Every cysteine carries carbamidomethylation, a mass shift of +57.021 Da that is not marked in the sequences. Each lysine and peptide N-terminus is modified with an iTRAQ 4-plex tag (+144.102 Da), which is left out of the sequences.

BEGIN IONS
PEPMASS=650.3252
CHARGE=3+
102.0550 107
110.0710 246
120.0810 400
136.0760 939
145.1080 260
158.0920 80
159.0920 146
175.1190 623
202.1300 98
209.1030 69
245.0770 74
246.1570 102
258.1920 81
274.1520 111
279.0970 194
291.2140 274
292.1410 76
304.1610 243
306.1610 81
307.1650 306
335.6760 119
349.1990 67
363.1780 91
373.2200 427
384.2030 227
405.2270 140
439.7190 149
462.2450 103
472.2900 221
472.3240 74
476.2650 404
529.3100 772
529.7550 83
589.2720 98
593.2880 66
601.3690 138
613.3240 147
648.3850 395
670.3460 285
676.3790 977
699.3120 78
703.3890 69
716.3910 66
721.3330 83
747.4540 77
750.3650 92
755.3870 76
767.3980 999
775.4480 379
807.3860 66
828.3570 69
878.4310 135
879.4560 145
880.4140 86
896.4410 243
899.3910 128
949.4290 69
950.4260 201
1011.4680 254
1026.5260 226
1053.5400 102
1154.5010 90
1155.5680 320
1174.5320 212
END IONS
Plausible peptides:
#1 IDVGFVYDEPGHAVMR: very high
Formula: C85[13C]3H133N22[15N]O25S
Theoretical neutral mass: 1947.9635 Da
Explained intensity: 77%
Bond coverage: 15 of 15
Peak labels: imm(E) 102.0550 | imm(H) 110.0710 | imm(F) 120.0810 | imm(Y) 136.0760 | intact tag 145.1080 | y1-NH3 158.0920 | y1 175.1190 | int. HA 209.1030 | int. DE 245.0770 | b1 258.1920 | int. YD 279.0970 | int. PGH 292.1410 | y2 306.1610 | y5(2+) 307.1650 | y6(2+) 335.6760 | int. PGHA 363.1780 | b2 373.2200 | y7(2+) 384.2030 | y3 405.2270 | y8-H2O(2+) 439.7190 | int. PGHAV 462.2450 | b3 472.2900 | y4 476.2650 | b4 529.3100 | int. PGHAVM 593.2880 | y5 613.3240 | a5 648.3850 | y6 670.3460 | b5 676.3790 | a6 747.4540 | y7-NH3 750.3650 | y7 767.3980 | b6 775.4480 | y8-H2O 878.4310 | y8 896.4410 | y9 1011.4680 | b8 1053.5400 | y10 1174.5320

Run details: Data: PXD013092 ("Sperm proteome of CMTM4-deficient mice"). The sample was obtained from Mus musculus. Sample details: material: sperm; itraq mix: Cmtm4 knockout and wild type. The protease here was trypsin. The experiment used Q Exactive as its mass spectrometer.